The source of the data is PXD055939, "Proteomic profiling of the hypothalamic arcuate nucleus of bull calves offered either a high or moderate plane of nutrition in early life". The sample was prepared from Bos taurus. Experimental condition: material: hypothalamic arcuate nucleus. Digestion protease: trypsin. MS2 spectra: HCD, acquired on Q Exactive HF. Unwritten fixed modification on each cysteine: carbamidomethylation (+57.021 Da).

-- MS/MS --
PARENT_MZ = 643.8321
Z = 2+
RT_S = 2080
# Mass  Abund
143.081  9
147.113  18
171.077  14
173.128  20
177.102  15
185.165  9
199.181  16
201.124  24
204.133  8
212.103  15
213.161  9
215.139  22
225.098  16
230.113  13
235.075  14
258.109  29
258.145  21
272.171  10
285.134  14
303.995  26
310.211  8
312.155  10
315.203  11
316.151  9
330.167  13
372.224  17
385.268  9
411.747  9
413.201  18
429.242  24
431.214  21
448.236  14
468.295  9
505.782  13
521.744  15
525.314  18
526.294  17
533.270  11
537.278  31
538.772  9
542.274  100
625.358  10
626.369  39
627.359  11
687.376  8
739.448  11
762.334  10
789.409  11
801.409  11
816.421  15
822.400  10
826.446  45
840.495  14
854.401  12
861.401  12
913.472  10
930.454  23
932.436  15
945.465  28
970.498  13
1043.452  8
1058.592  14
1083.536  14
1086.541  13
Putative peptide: SLGVESDVQPQK
Match probability: 90%
Other candidates: none close
Elemental formula: C54H91N15O21; Theoretical neutral mass: 1285.6514 Da; Precursor mass error: -1.4 ppm; Matched intensity: 14%; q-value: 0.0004
Assigned peaks: y1 at 147.11, a2 at 173.13, b2 at 201.12, b3 at 258.15, y3 at 372.22, y7 at 801.41, y8 at 930.45, y10 at 1086.54